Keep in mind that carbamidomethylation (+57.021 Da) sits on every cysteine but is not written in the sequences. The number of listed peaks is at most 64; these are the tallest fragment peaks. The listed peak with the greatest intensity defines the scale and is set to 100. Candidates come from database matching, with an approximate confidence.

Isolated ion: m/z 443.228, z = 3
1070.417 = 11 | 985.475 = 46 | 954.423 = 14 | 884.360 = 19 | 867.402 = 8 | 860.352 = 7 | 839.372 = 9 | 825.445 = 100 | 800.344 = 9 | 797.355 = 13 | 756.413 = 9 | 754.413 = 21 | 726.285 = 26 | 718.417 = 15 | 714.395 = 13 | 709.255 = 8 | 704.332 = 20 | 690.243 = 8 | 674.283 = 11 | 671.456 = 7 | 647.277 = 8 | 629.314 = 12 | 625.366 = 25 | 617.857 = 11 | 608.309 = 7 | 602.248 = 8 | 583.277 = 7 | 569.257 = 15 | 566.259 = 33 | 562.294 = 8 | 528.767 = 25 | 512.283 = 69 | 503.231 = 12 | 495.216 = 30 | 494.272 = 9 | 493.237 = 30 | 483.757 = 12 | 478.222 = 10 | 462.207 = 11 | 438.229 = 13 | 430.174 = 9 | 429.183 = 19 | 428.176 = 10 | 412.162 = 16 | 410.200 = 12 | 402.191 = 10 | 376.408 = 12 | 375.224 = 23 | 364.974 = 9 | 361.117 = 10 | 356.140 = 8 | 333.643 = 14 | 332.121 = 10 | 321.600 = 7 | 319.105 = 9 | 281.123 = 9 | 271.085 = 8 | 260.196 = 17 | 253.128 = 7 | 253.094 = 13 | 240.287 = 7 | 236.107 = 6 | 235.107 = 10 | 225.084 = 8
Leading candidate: AISACAELHDLK
Assignment confidence: near certain, 99%
Close rivals: none found
Modifications: only the fixed ones
Elemental formula: C56H94N16O19S
Theoretical neutral mass: 1326.6602 Da
Share of listed intensity explained: 43%
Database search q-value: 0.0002
Measured neutral mass: 1326.662 Da
Order taken from the database: A1-S3, L11-K12
Assignments: y7 825.45; y4 512.28; y8 985.48; y8 2+ 493.24; int(ELHD) 495.22; y5 625.37; y9 2+ 528.77; y3 375.22; y6 754.41; y2 260.20; b5 503.23; int(CAE) 361.12; int(SAC) 319.11; y4-H2O 494.27

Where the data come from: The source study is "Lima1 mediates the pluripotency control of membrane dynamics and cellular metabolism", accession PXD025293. The sample was taken from Mus musculus. The sample was digested using trypsin. Measurements were performed with timsTOF Pro as the instrument. Where isotope peaks gave a fragment's charge, it was converted to its singly charged m/z.